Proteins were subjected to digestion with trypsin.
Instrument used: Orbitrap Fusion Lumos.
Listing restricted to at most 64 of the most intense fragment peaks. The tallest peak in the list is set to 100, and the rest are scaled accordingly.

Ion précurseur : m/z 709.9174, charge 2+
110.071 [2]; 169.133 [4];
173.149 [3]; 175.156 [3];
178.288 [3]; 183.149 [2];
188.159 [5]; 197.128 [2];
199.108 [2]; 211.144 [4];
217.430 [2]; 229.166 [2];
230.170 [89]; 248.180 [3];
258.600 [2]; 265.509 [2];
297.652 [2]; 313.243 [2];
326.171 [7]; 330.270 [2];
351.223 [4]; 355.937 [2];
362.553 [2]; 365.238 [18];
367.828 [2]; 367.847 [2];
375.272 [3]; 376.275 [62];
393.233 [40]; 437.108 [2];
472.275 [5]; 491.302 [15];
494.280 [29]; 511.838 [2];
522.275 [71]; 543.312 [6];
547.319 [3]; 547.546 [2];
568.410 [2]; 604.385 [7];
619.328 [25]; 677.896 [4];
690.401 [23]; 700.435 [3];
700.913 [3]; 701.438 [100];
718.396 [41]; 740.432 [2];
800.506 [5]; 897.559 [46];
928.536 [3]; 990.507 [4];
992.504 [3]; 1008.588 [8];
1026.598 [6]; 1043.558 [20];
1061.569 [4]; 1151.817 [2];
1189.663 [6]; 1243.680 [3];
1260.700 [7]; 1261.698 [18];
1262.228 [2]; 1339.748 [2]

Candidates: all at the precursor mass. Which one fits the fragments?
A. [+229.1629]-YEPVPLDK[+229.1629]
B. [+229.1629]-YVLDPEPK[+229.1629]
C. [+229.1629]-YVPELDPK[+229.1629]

(A)
Totals of matched b and y ions: 14 for A, 4 for B and 7 for C.

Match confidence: very high, 99%
Peaks accounted for:
- internal PV-CO, 169.133
- internal PL-CO, 183.149
- internal PV, 197.128
- internal PL, 211.144
- intact tag, 230.170
- internal EPV, 326.171
- y4²⁺, 351.223
- a1, 365.238
- y1, 376.275
- b1, 393.233
- y2, 491.302
- a2, 494.280
- b2, 522.275
- y3, 604.385
- b3, 619.328
- a4, 690.401
- precursor-H2O²⁺, 700.913
- y4, 701.438
- b4, 718.396
- y5, 800.506
- y6, 897.559
- b6, 928.536
- y7-H2O, 1008.588
- y7, 1026.598
- b7, 1043.558